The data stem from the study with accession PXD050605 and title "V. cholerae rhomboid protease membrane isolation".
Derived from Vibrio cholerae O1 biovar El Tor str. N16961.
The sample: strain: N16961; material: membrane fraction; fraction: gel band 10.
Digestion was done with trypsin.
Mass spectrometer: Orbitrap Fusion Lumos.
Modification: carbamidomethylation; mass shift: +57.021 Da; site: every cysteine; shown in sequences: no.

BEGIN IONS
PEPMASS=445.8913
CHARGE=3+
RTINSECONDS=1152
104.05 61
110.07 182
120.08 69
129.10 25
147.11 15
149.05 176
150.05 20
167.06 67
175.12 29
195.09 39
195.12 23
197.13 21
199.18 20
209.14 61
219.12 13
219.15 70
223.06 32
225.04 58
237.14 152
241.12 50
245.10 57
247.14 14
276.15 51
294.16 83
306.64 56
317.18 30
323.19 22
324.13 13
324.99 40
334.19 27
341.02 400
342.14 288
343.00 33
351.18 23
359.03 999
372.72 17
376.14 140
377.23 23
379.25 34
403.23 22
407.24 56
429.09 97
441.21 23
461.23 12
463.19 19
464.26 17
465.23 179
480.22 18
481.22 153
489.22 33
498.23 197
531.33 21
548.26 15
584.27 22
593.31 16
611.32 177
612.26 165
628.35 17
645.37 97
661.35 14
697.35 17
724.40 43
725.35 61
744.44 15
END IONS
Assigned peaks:
342.14	y3
441.21	y4
498.23	y5
611.32	y6
724.40	y7
237.14	b2
334.19	b3
481.22	b4
241.12	b4^2+
306.64	b5^2+
725.35	b6
324.13	y3-H2O
480.22	y5-H2O
593.31	y6-H2O
548.26	b5-CH4SO
661.35	b6-CH4SO
209.14	a2
697.35	a6
294.16	int(GVH)
351.18	int(GVHG)
376.14	int(PM[Oxidation]M)
407.24	int(IGVH)
489.22	int(PM[Oxidation]ML)
104.05	Imm-M
110.07	Imm-H
Peptide call: HVPM[Oxidation]MLIGVHGE [0.80]; or HVPMM[Oxidation]LIGVHGE [0.15]
The peaks do not settle the modification site.
Taxon: Vibrio cholerae
Measured neutral mass: 1334.652 Da